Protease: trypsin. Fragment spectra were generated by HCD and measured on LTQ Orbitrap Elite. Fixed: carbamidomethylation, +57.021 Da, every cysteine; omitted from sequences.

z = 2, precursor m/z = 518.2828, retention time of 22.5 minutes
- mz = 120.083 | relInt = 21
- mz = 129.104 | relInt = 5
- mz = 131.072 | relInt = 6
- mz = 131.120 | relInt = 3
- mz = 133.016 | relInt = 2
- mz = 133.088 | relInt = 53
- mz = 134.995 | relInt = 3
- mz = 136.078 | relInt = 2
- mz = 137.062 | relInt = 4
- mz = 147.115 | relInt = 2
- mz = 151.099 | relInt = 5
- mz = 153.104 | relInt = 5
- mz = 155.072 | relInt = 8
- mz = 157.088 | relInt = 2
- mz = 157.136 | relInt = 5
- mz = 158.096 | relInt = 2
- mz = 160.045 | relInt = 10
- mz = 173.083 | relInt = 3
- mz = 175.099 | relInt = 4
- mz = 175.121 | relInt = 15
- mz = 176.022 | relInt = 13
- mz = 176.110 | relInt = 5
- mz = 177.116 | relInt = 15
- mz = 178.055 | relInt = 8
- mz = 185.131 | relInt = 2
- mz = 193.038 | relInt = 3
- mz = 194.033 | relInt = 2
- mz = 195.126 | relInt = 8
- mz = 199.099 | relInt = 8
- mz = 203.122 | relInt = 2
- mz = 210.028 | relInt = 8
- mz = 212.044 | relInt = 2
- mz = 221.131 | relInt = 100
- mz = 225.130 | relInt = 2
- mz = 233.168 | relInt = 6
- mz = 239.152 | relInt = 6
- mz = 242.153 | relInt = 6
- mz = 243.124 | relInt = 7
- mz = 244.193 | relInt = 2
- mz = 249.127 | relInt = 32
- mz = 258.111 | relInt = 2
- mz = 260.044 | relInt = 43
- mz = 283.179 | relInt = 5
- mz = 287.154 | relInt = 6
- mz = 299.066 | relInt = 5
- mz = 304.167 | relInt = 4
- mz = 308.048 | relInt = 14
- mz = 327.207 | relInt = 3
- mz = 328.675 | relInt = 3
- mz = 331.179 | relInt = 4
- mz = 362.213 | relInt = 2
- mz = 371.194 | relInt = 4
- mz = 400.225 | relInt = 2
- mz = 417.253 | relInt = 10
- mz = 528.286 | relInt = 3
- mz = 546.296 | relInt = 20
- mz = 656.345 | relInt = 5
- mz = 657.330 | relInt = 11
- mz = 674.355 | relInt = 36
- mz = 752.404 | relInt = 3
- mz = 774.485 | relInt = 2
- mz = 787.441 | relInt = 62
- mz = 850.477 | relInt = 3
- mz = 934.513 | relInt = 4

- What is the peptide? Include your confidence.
  TFLQELER
How sure: 0.99
Also possible: none

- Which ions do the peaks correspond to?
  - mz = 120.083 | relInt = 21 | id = imm. F
- mz = 129.104 | relInt = 5 | id = n/a
- mz = 131.072 | relInt = 6 | id = n/a
- mz = 131.120 | relInt = 3 | id = n/a
- mz = 133.016 | relInt = 2 | id = n/a
- mz = 133.088 | relInt = 53 | id = n/a
- mz = 134.995 | relInt = 3 | id = n/a
- mz = 136.078 | relInt = 2 | id = n/a
- mz = 137.062 | relInt = 4 | id = n/a
- mz = 147.115 | relInt = 2 | id = n/a
- mz = 151.099 | relInt = 5 | id = n/a
- mz = 153.104 | relInt = 5 | id = n/a
- mz = 155.072 | relInt = 8 | id = n/a
- mz = 157.088 | relInt = 2 | id = n/a
- mz = 157.136 | relInt = 5 | id = n/a
- mz = 158.096 | relInt = 2 | id = y1-NH3
- mz = 160.045 | relInt = 10 | id = n/a
- mz = 173.083 | relInt = 3 | id = n/a
- mz = 175.099 | relInt = 4 | id = n/a
- mz = 175.121 | relInt = 15 | id = y1
- mz = 176.022 | relInt = 13 | id = n/a
- mz = 176.110 | relInt = 5 | id = n/a
- mz = 177.116 | relInt = 15 | id = n/a
- mz = 178.055 | relInt = 8 | id = n/a
- mz = 185.131 | relInt = 2 | id = n/a
- mz = 193.038 | relInt = 3 | id = n/a
- mz = 194.033 | relInt = 2 | id = n/a
- mz = 195.126 | relInt = 8 | id = n/a
- mz = 199.099 | relInt = 8 | id = n/a
- mz = 203.122 | relInt = 2 | id = n/a
- mz = 210.028 | relInt = 8 | id = n/a
- mz = 212.044 | relInt = 2 | id = n/a
- mz = 221.131 | relInt = 100 | id = a2
- mz = 225.130 | relInt = 2 | id = n/a
- mz = 233.168 | relInt = 6 | id = n/a
- mz = 239.152 | relInt = 6 | id = n/a
- mz = 242.153 | relInt = 6 | id = int. LQ
- mz = 243.124 | relInt = 7 | id = n/a
- mz = 244.193 | relInt = 2 | id = n/a
- mz = 249.127 | relInt = 32 | id = b2
- mz = 258.111 | relInt = 2 | id = int. QE
- mz = 260.044 | relInt = 43 | id = n/a
- mz = 283.179 | relInt = 5 | id = n/a
- mz = 287.154 | relInt = 6 | id = n/a
- mz = 299.066 | relInt = 5 | id = n/a
- mz = 304.167 | relInt = 4 | id = y2
- mz = 308.048 | relInt = 14 | id = n/a
- mz = 327.207 | relInt = 3 | id = n/a
- mz = 328.675 | relInt = 3 | id = y5-H2O²⁺
- mz = 331.179 | relInt = 4 | id = n/a
- mz = 362.213 | relInt = 2 | id = b3
- mz = 371.194 | relInt = 4 | id = n/a
- mz = 400.225 | relInt = 2 | id = y3-NH3
- mz = 417.253 | relInt = 10 | id = y3
- mz = 528.286 | relInt = 3 | id = y4-H2O
- mz = 546.296 | relInt = 20 | id = y4
- mz = 656.345 | relInt = 5 | id = y5-H2O
- mz = 657.330 | relInt = 11 | id = y5-NH3
- mz = 674.355 | relInt = 36 | id = y5
- mz = 752.404 | relInt = 3 | id = n/a
- mz = 774.485 | relInt = 2 | id = n/a
- mz = 787.441 | relInt = 62 | id = y6
- mz = 850.477 | relInt = 3 | id = n/a
- mz = 934.513 | relInt = 4 | id = y7

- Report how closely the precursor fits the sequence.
  The error is +11.0 ppm relative to the theoretical m/z of 518.2771.

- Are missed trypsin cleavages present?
  Missed sites: 0.

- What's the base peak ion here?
  You are looking at a2 at m/z 221.131, which corresponds to the first 2 residues (TF), charge 1+, minus CO.

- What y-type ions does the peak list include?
  y1, y2, y3, y4, y5, y6 and y7.